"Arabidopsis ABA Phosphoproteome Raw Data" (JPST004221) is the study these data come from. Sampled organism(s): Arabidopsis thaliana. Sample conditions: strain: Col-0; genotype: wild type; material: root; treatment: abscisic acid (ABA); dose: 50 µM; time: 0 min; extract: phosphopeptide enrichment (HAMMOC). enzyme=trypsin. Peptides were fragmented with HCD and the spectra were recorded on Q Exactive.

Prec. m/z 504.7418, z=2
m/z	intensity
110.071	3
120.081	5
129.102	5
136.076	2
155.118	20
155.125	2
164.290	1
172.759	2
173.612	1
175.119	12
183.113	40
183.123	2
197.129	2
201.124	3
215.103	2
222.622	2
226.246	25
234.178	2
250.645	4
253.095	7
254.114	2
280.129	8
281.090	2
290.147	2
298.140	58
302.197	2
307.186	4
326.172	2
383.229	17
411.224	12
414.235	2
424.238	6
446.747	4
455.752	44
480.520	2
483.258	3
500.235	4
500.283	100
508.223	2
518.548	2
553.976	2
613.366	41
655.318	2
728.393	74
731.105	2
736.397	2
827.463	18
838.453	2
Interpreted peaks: y1 175.119, y2 290.147, y4 500.283, y4²⁺ 250.645, y5 613.366, y5²⁺ 307.186, y6 728.393, y7 827.463, y7²⁺ 414.235, b2 281.090, y4-NH3 483.258, b2-H3PO4 183.113, b3-H3PO4 298.140, b4-H3PO4 411.224, a2 253.095, precursor-H3PO4²⁺ 455.752, VD internal 215.103, DIP internal 326.172
Suggested sequence: T[+79.9663]VDIPLDR 99%
Precursor error: +0.2 ppm
Cleavages seen: 6 of 7